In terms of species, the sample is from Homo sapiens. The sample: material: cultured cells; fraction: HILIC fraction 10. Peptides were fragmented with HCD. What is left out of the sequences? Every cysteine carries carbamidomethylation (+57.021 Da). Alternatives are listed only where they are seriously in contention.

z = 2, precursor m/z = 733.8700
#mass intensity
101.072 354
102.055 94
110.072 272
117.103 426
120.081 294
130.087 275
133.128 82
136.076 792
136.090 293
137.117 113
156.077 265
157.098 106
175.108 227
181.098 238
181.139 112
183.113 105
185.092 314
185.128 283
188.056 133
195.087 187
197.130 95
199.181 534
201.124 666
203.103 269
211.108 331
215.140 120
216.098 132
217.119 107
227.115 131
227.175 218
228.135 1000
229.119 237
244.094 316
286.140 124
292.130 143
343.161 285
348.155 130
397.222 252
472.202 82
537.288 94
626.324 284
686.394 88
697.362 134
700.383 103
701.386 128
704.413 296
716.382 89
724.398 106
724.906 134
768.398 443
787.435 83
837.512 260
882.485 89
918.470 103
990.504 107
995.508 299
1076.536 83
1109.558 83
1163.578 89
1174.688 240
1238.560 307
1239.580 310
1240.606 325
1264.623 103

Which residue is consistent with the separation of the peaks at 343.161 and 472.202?
Observed difference: 129.041. Matching residue: glutamate (E). Residue mass: 129.043.

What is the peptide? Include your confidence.
DLNENLAATQGLAH
Assignment confidence: 99%

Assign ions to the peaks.
mz,ion
201.12,a2
768.40,y8
101.07,immonium Q
211.11,b2-H2O
1240.61,b12
995.51,y10
343.16,b3
626.32,y6
110.07,immonium H
156.08,y1
397.22,y4
229.12,b2
697.36,y7
227.12,y2
102.06,immonium E
472.20,b4